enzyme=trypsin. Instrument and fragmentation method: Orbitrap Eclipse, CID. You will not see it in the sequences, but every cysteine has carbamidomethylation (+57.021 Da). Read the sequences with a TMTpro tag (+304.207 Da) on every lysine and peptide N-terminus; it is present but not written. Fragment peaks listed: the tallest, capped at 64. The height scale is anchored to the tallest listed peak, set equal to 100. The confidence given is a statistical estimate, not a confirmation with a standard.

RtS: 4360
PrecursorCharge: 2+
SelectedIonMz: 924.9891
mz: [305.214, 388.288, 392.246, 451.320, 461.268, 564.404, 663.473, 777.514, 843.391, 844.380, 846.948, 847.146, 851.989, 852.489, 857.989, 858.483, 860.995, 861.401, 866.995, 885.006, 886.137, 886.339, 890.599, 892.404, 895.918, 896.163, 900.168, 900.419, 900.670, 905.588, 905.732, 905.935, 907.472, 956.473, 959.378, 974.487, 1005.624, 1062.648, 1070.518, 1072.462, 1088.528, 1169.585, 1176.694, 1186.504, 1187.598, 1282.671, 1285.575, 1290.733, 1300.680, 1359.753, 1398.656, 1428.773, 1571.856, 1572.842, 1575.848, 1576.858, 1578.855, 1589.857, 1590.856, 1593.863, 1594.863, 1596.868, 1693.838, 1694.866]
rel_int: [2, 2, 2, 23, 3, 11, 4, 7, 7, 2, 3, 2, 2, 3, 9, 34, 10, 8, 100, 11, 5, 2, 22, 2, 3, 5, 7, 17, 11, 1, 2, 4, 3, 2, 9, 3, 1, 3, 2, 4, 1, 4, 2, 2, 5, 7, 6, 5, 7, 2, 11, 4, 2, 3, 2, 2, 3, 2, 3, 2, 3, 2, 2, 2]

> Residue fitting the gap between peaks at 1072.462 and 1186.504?
The observed gap, 114.042, agrees with the residue mass of asparagine (N), 114.043.

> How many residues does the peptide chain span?
11 residues in total.

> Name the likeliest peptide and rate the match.
SS[Phospho]NNGDINVIK
Est. probability: 98%

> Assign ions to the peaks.
451.320 is y(1), 564.404 is y(2), 663.473 is y(3), 777.514 is y(4), 890.599 is y(5), 1005.624 is y(6), 1062.648 is y(7), 1176.694 is y(8), 1290.733 is y(9), 392.246 is b(1), 959.378 is b(6), 1072.462 is b(7), 1186.504 is b(8), 1285.575 is b(9), 1398.656 is b(10), 1359.753 is y(10)-H3PO4, 461.268 is b(2)-H3PO4, 861.401 is b(6)-H3PO4, 974.487 is b(7)-H3PO4, 1088.528 is b(8)-H3PO4, 1187.598 is b(9)-H3PO4, 1300.680 is b(10)-H3PO4, 305.214 is intact tag

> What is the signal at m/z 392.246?
m/z: 392.246 | Ion: b(1) | Description: the first residue (S), charge 1+

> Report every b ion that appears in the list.
b1, b6, b7, b8, b9 and b10.

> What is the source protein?
Polyadenylate-binding protein-interacting protein 1, putative (PF3D7_1107300, Q8IIS9), residues 1769 to 1779.